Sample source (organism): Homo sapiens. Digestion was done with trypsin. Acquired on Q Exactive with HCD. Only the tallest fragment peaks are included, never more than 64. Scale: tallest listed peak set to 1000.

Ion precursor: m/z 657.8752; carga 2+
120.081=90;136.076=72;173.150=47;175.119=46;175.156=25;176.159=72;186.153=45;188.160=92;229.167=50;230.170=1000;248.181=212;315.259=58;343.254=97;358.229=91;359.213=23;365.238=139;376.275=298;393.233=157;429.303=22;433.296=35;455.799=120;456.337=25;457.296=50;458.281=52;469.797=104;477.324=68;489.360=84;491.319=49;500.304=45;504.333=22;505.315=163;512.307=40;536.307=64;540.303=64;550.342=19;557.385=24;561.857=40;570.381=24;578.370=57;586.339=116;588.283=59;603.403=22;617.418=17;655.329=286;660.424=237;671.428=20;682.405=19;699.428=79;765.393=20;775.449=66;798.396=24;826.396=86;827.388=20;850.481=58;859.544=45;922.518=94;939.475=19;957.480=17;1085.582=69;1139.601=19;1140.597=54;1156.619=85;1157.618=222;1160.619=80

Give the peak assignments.
376.275,y(1)
489.360,y(2)
603.403,y(3)
660.424,y(4)
775.449,y(5)
922.518,y(6)
393.233,b(1)
540.303,b(2)
655.329,b(3)
826.396,b(5)
939.475,b(6)
365.238,a(1)
512.307,a(2)
798.396,a(5)
120.081,Imm-F
136.076,Imm-Y
230.170,tag ion

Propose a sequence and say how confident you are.
[+229.1629]-YFDGNLK[+229.1629] (prob. 99%)